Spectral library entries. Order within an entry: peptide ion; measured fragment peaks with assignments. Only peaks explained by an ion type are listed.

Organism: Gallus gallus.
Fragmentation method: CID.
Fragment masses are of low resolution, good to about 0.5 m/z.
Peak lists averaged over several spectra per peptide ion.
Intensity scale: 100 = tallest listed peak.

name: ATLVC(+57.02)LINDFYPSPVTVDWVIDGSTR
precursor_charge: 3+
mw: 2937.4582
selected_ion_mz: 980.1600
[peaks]
(1628.80 4) [y15+]; (1332.20 9) [b24++]; (1311.40 38) [b11+ isotope]; (1310.40 90) [b11+]; (1288.70 8) [b23++];
(1277.70 8) [y22++]; (1268.70 3) [y22-H2O++]; (1260.00 8) [b22++]; (1249.60 4) [y11+ isotope]; (1248.60 9) [y11+];
(1202.70 16) [b21++]; (1147.40 31) [y10+ or b10+]; (1146.20 17) [b20++]; (1141.00 5) [y20++]; (1096.70 6) [b19++];
(1084.70 14) [y19++]; (1049.50 5) [y9+ isotope]; (1048.50 15) [y9+]; (1027.70 4) [y18++]; (961.10 4) [y17-H2O++];
(945.90 3) [b17++]; (937.10 12) [b17-H2O++]; (933.50 6) [y8+]; (896.70 34) [y16++ or b16++]; (885.40 4) [b8+];
(846.00 5) [b15++]; (815.10 100) [y15++]; (806.20 23) [y15-H2O++ or y15-NH3++]; (771.30 11) [b7+]; (753.40 4) [b7-H2O+];
(747.50 7) [y7+]; (723.10 9) [y13++]; (658.30 4) [b6+]; (648.40 14) [y6+]; (535.40 12) [y5+];
(420.30 10) [y4+]
Est. probability: 0.99

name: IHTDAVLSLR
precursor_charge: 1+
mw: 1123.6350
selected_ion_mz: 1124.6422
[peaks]
(1106.60 40) [precursor-H2O+]; (951.50 4) [b9+ isotope]; (950.50 16) [b9+]; (933.50 6) [b9-H2O+ isotope]; (932.50 21) [b9-H2O+];
(838.40 2) [b8+ isotope]; (837.40 9) [b8+]; (820.50 4) [b8-H2O+ isotope]; (819.40 17) [b8-H2O+]; (751.40 3) [b7+ isotope];
(750.40 13) [b7+]; (733.40 2) [b7-H2O+ isotope]; (732.40 10) [b7-H2O+]; (659.50 16) [y6+ isotope]; (658.50 100) [y6+];
(638.50 3) [b6+ isotope]; (637.40 17) [b6+]; (620.40 2) [b6-H2O+ isotope]; (619.40 12) [b6-H2O+]
Est. probability: 0.99